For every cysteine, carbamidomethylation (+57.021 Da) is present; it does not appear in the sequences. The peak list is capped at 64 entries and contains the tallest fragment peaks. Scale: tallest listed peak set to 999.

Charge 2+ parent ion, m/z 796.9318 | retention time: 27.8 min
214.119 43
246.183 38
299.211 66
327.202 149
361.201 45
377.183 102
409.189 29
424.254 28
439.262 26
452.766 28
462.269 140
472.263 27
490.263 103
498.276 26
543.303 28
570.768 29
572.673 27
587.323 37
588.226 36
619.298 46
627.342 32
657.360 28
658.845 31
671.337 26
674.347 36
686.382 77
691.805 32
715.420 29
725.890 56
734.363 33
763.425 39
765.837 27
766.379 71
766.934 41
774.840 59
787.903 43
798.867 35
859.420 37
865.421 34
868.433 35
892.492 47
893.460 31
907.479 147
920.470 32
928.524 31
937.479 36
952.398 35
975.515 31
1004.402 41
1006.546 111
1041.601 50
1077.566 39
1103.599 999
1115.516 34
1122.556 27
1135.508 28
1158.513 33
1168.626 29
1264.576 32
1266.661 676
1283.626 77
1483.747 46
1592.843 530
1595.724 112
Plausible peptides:
* AAAIYPVGSSITTDVK (99%)
PTMs: none
Formula: C71H117N17O24
Bond coverage: 9 of 15
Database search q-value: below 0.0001
Residues whose order the peaks leave open: G8-S9, S10-T13, V15-K16
Annotated peaks: b3 214.119 | y2 246.183 | a4 299.211 | b4 327.202 | y3 361.201 | a5 462.269 | b5-H2O 472.263 | b5 490.263 | y11-H2O²⁺ 543.303 | b6 587.323 | b7 686.382 | y14²⁺ 725.890 | y7 763.425 | y9 907.479 | y10 1006.546 | y11 1103.599 | y12 1266.661

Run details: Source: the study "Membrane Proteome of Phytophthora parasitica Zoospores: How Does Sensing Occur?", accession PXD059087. Sample source (organism): Phytophthora nicotianae. Conditions of this sample: material: zoospore flagella membrane fraction; time: zoospore stage; medium: V8 liquid medium, then 2% water agar for 7 days, zoospores released in water; extract: membrane-enriched (Mem-PER), SDS-PAGE gel band in-gel tryptic digest. enzyme=trypsin. Which instrument? timsTOF Pro.